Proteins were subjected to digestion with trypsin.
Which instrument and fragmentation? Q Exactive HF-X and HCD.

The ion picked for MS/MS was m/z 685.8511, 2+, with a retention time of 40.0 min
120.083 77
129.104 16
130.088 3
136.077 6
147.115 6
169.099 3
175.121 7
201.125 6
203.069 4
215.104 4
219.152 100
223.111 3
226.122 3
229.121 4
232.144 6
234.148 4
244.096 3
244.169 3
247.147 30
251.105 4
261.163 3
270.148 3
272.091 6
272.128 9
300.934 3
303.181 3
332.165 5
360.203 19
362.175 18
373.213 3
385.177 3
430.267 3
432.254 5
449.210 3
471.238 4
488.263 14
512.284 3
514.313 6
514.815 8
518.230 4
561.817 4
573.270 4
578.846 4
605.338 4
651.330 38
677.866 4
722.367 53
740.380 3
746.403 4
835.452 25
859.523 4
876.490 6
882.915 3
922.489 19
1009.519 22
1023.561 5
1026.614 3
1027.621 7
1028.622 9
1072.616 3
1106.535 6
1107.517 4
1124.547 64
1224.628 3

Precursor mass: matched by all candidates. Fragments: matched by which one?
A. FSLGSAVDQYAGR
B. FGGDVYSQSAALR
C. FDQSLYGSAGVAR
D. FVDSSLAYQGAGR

Option D, FVDSSLAYQGAGR. Looking at matched b and y ions, we get 3 for A, 1 for B, 1 for C and 14 for D.

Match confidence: secure, 99%
Peak identities: 120.083 = immonium F; 136.077 = immonium Y; 175.121 = y1; 201.125 = internal SL; 203.069 = internal DS; 215.104 = internal VD; 219.152 = a2; 232.144 = y2; 247.147 = b2; 303.181 = y3; 360.203 = y4; 362.175 = b3; 449.210 = b4; 471.238 = y5-NH3; 488.263 = y5; 518.230 = b5-H2O; 651.330 = y6; 722.367 = y7; 835.452 = y8; 922.489 = y9; 1009.519 = y10; 1106.535 = y11-H2O; 1107.517 = y11-NH3; 1124.547 = y11